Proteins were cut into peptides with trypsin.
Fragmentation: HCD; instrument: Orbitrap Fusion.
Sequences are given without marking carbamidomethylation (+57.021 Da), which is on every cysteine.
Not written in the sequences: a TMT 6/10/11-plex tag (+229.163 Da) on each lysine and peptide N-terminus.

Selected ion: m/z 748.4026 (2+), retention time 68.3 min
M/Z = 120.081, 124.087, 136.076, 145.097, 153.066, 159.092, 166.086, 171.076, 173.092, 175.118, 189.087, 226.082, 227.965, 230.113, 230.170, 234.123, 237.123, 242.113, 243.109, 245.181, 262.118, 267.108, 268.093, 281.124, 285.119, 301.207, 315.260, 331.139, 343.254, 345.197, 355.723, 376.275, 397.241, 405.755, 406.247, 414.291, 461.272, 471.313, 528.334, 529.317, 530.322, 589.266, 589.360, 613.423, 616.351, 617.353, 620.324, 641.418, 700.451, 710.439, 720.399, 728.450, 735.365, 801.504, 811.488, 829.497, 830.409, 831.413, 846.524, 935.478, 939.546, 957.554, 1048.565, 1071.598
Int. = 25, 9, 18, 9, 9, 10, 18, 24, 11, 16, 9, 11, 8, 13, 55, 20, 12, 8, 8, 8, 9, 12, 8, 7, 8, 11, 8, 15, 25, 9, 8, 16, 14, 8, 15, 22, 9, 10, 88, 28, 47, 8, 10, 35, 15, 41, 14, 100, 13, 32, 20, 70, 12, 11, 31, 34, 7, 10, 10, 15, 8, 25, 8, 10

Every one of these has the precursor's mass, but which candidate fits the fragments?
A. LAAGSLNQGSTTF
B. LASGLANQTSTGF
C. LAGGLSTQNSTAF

The answer is C.

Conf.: 99%
Marked peaks:
166.09	y1
237.12	y2
343.25	b1
414.29	b2
471.31	b3
528.33	b4
641.42	b5
728.45	b6
829.50	b7
957.55	b8
1071.60	b9
710.44	b6-H2O
811.49	b7-H2O
939.55	b8-H2O
315.26	a1
613.42	a5
700.45	a6
801.50	a7
145.10	internal TA-CO
171.08	internal ST-H2O
173.09	internal TA
189.09	internal ST
230.11	internal TQ
243.11	internal QN
120.08	immonium F
230.17	whole tag